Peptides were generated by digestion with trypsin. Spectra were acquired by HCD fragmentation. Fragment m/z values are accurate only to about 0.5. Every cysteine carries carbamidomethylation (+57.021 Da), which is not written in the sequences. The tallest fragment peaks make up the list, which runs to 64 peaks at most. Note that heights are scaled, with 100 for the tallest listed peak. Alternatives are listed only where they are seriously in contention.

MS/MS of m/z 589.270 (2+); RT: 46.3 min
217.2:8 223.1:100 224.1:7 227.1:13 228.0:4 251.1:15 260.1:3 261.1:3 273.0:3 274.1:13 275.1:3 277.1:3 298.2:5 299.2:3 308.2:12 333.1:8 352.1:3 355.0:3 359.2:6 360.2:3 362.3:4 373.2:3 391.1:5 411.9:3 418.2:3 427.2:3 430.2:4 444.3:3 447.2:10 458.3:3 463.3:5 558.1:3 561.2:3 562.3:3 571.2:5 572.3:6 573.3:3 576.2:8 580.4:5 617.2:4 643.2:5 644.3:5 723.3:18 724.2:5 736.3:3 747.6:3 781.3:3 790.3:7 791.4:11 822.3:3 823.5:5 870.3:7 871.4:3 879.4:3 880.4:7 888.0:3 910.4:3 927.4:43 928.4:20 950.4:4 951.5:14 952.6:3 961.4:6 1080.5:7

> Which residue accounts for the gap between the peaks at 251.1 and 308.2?
A residue mass of 57.0, that of glycine (G), matches the observed gap of 57.1.

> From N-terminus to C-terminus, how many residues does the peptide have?
It contains 9 residues.

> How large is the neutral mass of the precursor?
Subtract 1.00728 from the m/z and multiply the result by 2: 1176.525 Da.

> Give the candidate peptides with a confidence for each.
SYGFFENWK (confident)

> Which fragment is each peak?
333.1 -> y2 | 447.2 -> y3 | 576.2 -> y4 | 723.3 -> y5 | 870.3 -> y6 | 927.4 -> y7 | 251.1 -> b2 | 308.2 -> b3 | 430.2 -> y3-NH3 | 910.4 -> y7-NH3 | 223.1 -> a2 | 724.2 -> y5+i | 871.4 -> y6+i | 928.4 -> y7+i

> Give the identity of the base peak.
m/z 223.1 is labelled a2, which refers to the first 2 residues (SY), charge 1+, minus CO.

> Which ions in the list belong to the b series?
b2 and b3.

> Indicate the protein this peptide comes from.
Putative ATP-dependent helicase YeeB (yeeB, O34469), residues 89 to 97.

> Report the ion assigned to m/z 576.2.
The annotation at m/z 576.2 is y4, which stands for the last 4 residues (ENWK), charge 1+.